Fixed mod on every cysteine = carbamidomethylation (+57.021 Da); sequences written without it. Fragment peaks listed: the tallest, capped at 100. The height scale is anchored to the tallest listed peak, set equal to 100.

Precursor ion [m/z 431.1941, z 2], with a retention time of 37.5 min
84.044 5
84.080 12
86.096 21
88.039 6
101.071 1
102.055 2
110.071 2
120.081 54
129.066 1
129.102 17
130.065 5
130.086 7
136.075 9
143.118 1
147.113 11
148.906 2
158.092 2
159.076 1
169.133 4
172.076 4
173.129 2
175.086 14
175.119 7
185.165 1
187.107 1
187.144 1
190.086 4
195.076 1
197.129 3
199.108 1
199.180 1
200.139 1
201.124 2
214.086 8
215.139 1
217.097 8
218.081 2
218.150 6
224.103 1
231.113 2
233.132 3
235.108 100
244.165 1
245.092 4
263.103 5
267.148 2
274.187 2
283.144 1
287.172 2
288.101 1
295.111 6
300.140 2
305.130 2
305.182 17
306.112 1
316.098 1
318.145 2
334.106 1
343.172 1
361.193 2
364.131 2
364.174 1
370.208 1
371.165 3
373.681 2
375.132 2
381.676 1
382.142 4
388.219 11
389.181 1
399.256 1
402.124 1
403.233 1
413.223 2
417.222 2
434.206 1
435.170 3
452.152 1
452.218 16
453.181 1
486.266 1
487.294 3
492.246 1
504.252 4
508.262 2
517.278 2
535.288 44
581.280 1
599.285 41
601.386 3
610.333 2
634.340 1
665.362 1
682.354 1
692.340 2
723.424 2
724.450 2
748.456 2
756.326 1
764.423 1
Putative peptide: DFFM[Oxidation]SAK (very high)
PTMs: oxidation on M4; Precursor mass error: -0.2 ppm; Bond coverage: 6 of 6; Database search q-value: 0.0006; Protein's organism: Pisum sativum; Observed mass: 860.374 Da; Order not shown by the fragments: none
What each peak is:
84.080: immonium K-NH3
88.039: a1+
120.081: immonium F
129.102: y1-H2O+
130.086: y1-NH3+
147.113: y1+
159.076: internal-SA
200.139: y2-H2O+
201.124: y2-NH3+
218.150: y2+
235.108: a2+
245.092: b2-H2O+
263.103: b2+
287.172: y3-H2O+
288.101: internal-M[Oxidation]SA-H2O
295.111: internal-FM[Oxidation]
305.182: y3+
306.112: internal-M[Oxidation]SA
364.131: internal-FM[Oxidation]S-H2O
373.681: y6++
382.142: internal-FM[Oxidation]S
388.219: y4-CH4SO+
434.206: y4-H2O+
452.218: y4+
453.181: internal-FM[Oxidation]SA
535.288: y5-CH4SO+
581.280: y5-H2O+
599.285: y5+
682.354: y6-CH4SO+

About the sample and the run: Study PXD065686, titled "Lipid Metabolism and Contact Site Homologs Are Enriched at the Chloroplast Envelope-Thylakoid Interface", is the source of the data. In terms of species, the sample is from Lathyrus oleraceus. Experimental condition: material: chloroplast membrane fraction; extract: sucrose gradient membrane fraction, in-gel tryptic digest. Digestion: trypsin. The instrument in this experiment was Orbitrap Eclipse.